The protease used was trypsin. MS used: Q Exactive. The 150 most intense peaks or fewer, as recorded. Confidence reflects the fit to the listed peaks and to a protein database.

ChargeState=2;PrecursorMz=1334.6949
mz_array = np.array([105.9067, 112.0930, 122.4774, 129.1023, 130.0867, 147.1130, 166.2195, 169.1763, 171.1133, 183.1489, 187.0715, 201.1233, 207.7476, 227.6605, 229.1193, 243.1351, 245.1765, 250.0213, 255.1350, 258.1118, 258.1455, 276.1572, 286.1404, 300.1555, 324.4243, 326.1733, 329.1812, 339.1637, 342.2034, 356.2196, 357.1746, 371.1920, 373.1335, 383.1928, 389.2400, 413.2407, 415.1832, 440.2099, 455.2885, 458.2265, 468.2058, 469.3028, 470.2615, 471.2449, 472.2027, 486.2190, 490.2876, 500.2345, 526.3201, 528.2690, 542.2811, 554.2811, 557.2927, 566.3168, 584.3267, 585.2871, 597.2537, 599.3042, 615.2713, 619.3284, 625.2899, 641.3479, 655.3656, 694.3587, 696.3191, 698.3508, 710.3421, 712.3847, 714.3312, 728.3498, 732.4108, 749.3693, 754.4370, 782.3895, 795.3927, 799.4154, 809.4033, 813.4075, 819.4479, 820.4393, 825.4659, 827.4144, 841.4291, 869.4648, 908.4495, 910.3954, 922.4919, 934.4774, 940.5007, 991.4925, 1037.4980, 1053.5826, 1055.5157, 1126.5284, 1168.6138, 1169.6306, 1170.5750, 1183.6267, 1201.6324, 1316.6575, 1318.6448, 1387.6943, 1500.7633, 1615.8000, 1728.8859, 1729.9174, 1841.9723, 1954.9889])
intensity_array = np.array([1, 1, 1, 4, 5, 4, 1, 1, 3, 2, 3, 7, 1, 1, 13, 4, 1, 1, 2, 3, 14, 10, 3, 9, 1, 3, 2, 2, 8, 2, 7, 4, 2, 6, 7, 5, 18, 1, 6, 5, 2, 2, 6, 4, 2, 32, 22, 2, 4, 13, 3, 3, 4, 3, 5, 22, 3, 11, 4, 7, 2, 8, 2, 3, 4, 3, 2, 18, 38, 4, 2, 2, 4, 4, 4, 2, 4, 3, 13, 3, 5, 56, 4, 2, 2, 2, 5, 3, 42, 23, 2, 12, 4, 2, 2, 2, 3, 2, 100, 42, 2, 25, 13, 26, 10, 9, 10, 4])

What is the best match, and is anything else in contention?
DIADAVELLIDLADPIGDSLETIEK (prob. 0.99)

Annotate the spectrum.
147.1130 [y1], 276.1572 [y2], 389.2400 [y3], 490.2876 [y4], 619.3284 [y5], 732.4108 [y6], 819.4479 [y7], 934.4774 [y8], 991.4925 [y9], 1201.6324 [y11], 1316.6575 [y12], 1387.6943 [y13], 694.3587 [y13++], 1500.7633 [y14], 1615.8000 [y15], 1728.8859 [y16], 1841.9723 [y17], 229.1193 [b2], 300.1555 [b3], 415.1832 [b4], 486.2190 [b5], 585.2871 [b6], 714.3312 [b7], 827.4144 [b8], 940.5007 [b9], 1053.5826 [b10], 1168.6138 [b11], 129.1023 [y1-H2O], 130.0867 [y1-NH3], 258.1455 [y2-H2O], 1183.6267 [y11-H2O], 468.2058 [b5-H2O], 696.3191 [b7-H2O], 809.4033 [b8-H2O], 922.4919 [b9-H2O], 201.1233 [a2], 458.2265 [a5], 557.2927 [a6], 799.4154 [a8], 171.1133 [internal AV], 187.0715 [internal AD], 243.1351 [internal EL], 286.1404 [internal DAV], 326.1733 [internal DPI], 342.2034 [internal VEL], 356.2196 [internal ELL], 357.1746 [internal ADAV], 371.1920 [internal IADA], 383.1928 [internal DPIG], 413.2407 [internal AVEL], 455.2885 [internal VELL], 469.3028 [internal ELLI]

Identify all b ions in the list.
b2, b3, b4, b5, b6, b7, b8, b9, b10 and b11.

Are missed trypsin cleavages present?
No, none.

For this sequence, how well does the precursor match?
That is an error of +0.4 ppm, since the calculated m/z is 1334.6944.